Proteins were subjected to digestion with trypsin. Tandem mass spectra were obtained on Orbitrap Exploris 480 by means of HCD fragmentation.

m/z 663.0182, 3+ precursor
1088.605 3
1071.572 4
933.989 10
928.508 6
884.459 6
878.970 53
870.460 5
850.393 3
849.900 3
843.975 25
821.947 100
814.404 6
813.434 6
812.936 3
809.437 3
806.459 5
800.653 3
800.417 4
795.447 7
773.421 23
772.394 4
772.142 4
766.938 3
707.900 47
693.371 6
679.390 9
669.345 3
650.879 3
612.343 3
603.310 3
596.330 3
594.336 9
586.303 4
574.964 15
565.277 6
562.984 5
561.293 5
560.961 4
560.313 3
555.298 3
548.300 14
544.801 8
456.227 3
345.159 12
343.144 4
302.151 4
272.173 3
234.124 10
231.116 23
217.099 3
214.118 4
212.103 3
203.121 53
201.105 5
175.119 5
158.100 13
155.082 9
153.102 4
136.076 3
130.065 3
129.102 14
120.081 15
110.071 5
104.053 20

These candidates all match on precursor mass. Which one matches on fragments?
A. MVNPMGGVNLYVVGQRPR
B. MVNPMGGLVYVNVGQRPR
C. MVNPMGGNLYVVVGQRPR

Option B: MVNPMGGLVYVNVGQRPR.

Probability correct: 99%
Fragment assignments: 175.119 is y1, 272.173 is y2, 1088.605 is y9, 544.801 is y9++, 594.336 is y10++, 650.879 is y11++, 679.390 is y12++, 707.900 is y13++, 773.421 is y14++, 821.947 is y15++, 548.300 is y15+++, 878.970 is y16++, 928.508 is y17++, 231.116 is b2, 345.159 is b3, 596.330 is y5-NH3, 809.437 is y7-NH3, 1071.572 is y9-NH3, 813.434 is y15-NH3++, 870.460 is y16-NH3++, 203.121 is a2, 212.103 is NP internal, 214.118 is VN internal, 343.144 is NPM internal, 456.227 is PMGGL internal, 555.298 is PMGGLV internal, 104.053 is imm. M, 136.076 is imm. Y